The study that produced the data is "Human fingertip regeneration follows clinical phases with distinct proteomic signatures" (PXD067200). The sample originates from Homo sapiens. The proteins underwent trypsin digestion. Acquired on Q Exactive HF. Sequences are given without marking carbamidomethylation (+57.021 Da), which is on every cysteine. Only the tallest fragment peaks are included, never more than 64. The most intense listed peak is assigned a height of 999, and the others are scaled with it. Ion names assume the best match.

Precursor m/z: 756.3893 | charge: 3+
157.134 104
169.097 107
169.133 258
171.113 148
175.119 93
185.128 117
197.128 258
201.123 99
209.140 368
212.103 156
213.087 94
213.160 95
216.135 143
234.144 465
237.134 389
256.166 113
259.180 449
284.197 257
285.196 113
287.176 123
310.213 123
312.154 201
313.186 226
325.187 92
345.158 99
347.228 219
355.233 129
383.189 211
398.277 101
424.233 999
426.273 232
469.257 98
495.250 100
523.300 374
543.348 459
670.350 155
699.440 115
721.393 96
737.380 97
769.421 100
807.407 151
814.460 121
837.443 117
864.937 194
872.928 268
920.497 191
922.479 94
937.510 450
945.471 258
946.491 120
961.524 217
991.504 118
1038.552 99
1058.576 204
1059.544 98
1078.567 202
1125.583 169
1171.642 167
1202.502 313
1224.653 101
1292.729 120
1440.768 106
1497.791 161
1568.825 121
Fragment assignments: 234.144 (y2), 347.228 (y3), 543.348 (y5), 699.440 (y7), 814.460 (y8), 961.524 (y9), 872.928 (y16²⁺), 287.176 (b2), 424.233 (b3), 523.300 (b4), 216.135 (y2-H2O), 259.180 (a2), 310.213 (int PVI), 312.154 (int VPD)
Proposed peptide: (+26.02)-FLHVPDTFEGHFDGVPVISK
Confidence: 0.40
Alternative assignments: something else (prob. 0.60)
Measured neutral mass: 2266.146 Da